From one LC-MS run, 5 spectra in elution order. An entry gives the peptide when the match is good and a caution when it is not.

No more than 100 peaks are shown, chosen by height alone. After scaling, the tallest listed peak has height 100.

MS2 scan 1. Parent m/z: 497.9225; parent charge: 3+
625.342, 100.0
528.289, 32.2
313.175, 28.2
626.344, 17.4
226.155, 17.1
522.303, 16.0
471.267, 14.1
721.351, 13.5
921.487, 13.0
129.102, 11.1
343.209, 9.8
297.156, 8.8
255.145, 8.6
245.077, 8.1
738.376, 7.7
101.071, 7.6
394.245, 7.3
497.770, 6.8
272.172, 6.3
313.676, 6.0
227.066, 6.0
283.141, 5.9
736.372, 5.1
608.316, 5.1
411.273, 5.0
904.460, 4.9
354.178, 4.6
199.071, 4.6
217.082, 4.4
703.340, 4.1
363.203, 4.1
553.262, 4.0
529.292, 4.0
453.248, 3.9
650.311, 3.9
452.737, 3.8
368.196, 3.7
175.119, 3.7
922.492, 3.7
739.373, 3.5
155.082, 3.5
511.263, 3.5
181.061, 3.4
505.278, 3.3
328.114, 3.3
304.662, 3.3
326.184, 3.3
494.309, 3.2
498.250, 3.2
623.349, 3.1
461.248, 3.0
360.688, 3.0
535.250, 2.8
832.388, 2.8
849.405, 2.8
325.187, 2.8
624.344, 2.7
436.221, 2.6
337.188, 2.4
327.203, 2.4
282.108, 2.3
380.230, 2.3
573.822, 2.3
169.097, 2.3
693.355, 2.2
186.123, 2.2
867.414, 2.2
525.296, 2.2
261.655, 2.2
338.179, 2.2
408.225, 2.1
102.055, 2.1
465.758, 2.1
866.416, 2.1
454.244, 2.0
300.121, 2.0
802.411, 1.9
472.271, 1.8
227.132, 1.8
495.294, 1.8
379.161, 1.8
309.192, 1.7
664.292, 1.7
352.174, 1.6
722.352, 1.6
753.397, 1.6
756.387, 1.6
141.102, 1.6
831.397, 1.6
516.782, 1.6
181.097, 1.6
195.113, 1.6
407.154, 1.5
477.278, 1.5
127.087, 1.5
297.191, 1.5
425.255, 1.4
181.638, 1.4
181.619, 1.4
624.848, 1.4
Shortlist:
#1 EDTPKPAQPGQAPR [0.99]
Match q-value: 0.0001; Measured neutral mass: 1490.746 Da
Marked peaks:
175.119 → y1
272.172 → y2
343.209 → y3
471.267 → y4
528.289 → y5
625.342 → y6
313.175 → y6²⁺
753.397 → y7
921.487 → y9
461.248 → y9²⁺
525.296 → y10²⁺
573.822 → y11²⁺
624.344 → y12²⁺
245.077 → b2
867.414 → b8
255.145 → y2-NH3
326.184 → y3-NH3
454.244 → y4-NH3
511.263 → y5-NH3
608.316 → y6-NH3
304.662 → y6-NH3²⁺
736.372 → y7-NH3
904.460 → y9-NH3
452.737 → y9-NH3²⁺
516.782 → y10-NH3²⁺
227.066 → b2-H2O
328.114 → b3-H2O
553.262 → b5-H2O
650.311 → b6-H2O
721.351 → b7-H2O
849.405 → b8-H2O
102.055 → a1
217.082 → a2
127.087 → int(PG-CO)
141.102 → int(PA-CO)
155.082 → int(PG)
169.097 → int(PA)
226.155 → int(PK)
283.141 → int(QPG)
297.156 → int(PAQ)
297.191 → int(KPA)
309.192 → int(TPK-H2O)
327.203 → int(TPK)
354.178 → int(AQPG)
394.245 → int(PKPA)
522.303 → int(PKPAQ)
101.071 → imm. Q
313.676 → y6²⁺ 13C
472.271 → y4 13C
529.292 → y5 13C
624.848 → y12²⁺ 13C
626.344 → y6 13C
722.352 → b7-H2O 13C
922.492 → y9 13C

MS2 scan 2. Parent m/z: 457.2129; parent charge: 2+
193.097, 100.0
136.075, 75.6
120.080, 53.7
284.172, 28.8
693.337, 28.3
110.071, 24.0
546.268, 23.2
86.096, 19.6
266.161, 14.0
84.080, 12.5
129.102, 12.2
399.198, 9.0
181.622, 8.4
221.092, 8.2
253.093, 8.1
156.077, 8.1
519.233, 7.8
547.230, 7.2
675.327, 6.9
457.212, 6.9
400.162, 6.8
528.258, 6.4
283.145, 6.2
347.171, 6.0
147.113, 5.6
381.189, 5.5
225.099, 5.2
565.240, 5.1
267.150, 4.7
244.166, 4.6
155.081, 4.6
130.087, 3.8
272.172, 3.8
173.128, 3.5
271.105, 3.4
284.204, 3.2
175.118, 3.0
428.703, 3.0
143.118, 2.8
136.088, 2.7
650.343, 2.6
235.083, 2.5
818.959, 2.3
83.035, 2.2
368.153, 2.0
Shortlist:
#1 GYFFDHK [0.99]
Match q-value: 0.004; Measured neutral mass: 912.411 Da; Specificity: one end was not made by the enzyme
Marked peaks:
147.113 → y1
284.172 → y2
399.198 → y3
546.268 → y4
693.337 → y5
347.171 → y5²⁺
428.703 → y6²⁺
221.092 → b2
129.102 → y1-H2O
130.087 → y1-NH3
266.161 → y2-H2O
381.189 → y3-H2O
528.258 → y4-H2O
675.327 → y5-H2O
193.097 → a2
457.212 → precursor²⁺
225.099 → int(DH-CO)
253.093 → int(DH)
400.162 → int(FDH)
547.230 → int(FFDH)
84.080 → imm. K-NH3
110.071 → imm. H
120.080 → imm. F
136.075 → imm. Y

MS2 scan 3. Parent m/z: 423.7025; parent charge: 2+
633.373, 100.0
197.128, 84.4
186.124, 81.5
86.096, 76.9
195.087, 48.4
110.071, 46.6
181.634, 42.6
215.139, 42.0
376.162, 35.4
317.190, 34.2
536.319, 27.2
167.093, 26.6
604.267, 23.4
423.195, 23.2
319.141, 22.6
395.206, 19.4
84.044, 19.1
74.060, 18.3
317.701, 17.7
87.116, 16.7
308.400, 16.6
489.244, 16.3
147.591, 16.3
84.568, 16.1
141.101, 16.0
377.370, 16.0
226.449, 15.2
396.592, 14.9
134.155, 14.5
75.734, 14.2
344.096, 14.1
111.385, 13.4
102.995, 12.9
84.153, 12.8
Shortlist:
#1 ELDLGHY [0.75]
Measured neutral mass: 845.390 Da
Marked peaks:
319.141 → y2
376.162 → y3
489.244 → y4
604.267 → y5
215.139 → a2
84.044 → imm. E-H2O
86.096 → imm. L/I
110.071 → imm. H

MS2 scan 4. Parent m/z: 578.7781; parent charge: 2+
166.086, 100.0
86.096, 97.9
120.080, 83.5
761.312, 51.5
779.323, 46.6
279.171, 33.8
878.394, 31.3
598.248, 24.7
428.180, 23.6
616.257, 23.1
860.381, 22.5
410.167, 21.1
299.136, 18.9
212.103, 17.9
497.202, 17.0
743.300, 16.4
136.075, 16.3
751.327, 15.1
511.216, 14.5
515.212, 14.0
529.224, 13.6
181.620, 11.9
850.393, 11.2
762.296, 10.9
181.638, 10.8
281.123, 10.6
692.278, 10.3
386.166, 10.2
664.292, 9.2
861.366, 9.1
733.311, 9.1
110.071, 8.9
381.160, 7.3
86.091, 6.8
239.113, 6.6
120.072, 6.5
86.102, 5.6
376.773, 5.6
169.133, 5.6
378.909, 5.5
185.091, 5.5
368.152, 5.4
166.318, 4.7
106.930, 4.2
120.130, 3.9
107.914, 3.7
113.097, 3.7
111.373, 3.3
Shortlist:
#1 SPNSETYVIF [0.99]
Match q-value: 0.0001; Measured neutral mass: 1155.542 Da; Specificity: one end was not made by the enzyme
Marked peaks:
166.086 → y1
279.171 → y2
185.091 → b2
299.136 → b3
386.166 → b4
515.212 → b5
616.257 → b6
779.323 → b7
878.394 → b8
281.123 → b3-H2O
368.152 → b4-H2O
497.202 → b5-H2O
598.248 → b6-H2O
761.312 → b7-H2O
762.296 → b7-NH3
860.381 → b8-H2O
861.366 → b8-NH3
751.327 → a7
850.393 → a8
212.103 → int(PN)
428.180 → int(PNSE)
529.224 → int(PNSET)
86.096 → imm. L/I
120.080 → imm. F
136.075 → imm. Y

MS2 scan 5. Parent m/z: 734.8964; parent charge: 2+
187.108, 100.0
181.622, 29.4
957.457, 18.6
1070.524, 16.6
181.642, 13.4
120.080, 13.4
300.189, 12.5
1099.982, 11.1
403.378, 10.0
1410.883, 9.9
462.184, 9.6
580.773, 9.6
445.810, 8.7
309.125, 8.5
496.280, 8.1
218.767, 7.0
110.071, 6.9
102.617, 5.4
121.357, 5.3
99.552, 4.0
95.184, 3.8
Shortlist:
#1 IWM[Oxidation]QPGDLIVLPA [0.60]
#2 IW[Oxidation]MQPGDLIVLPA [0.15]
#3 IWMQP[Oxidation]GDLIVLPA [0.10]
Localization is not certain.
Measured neutral mass: 1467.778 Da
Marked peaks for the leading candidate:
187.108 → y2
300.189 → y3
957.457 → b8
1070.524 → b9
462.184 → int(WM[Oxidation]Q)
496.280 → int(PGDLI)

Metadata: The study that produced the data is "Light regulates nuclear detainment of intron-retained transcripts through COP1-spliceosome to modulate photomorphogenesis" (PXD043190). Origin (species): Arabidopsis thaliana. Experimental condition: genotype: DCS1 overexpression (YFP tag); treatment: immunoprecipitation bait DCS1 (YFP tag). Protease used: trypsin. The peptide ions were fragmented by HCD; the mass spectrometer was Orbitrap Fusion.